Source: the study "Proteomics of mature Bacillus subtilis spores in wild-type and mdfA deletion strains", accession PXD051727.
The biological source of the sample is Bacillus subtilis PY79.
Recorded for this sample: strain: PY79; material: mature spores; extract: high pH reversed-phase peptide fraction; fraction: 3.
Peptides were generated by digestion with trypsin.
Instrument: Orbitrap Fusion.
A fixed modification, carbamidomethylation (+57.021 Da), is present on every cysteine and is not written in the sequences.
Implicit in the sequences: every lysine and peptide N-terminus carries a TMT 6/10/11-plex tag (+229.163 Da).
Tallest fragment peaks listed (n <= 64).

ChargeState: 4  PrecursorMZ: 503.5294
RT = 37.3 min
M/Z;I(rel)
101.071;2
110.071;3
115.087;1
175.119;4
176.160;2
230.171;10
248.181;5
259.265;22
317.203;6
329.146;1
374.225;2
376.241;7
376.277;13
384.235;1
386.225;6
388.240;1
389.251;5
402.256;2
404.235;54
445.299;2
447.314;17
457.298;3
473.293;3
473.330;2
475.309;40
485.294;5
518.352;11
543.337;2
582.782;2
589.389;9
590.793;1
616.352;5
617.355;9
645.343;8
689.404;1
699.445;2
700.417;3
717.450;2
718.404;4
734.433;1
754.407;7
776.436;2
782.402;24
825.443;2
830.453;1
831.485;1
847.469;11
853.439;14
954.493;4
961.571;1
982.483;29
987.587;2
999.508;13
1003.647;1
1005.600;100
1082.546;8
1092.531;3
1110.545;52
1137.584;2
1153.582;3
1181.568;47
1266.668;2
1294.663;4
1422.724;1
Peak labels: 376.277 (y1) | 447.314 (y2) | 518.352 (y3) | 589.389 (y4) | 717.450 (y5) | 388.240 (b2) | 645.343 (b4) | 782.402 (b5) | 853.439 (b6) | 982.483 (b7) | 1110.545 (b8) | 1181.568 (b9) | 1294.663 (b10) | 1422.724 (b11) | 700.417 (y5-17) | 1092.531 (b8-18) | 582.782 (b9-17^2) | 754.407 (a5) | 825.443 (a6) | 954.493 (a7) | 1082.546 (a8) | 1153.582 (a9) | 1266.668 (a10) | 329.146 (internal AEQ) | 101.071 (Q immonium) | 110.071 (H immonium) | 230.171 (cleaved tag)
Peptide call: ASQEHAEQAIQAAAK
Est. probability: 0.98
Modifications: only the fixed ones
Formula: C80[13C]8H145N23[15N]2O28
Theoretical neutral mass: 2010.0900 Da
Precursor mass error: -0.7 ppm
Explained intensity: 46%
Bonds covered: 12 of 14
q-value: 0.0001
Order not shown by the fragments: A1-S2, Q3-E4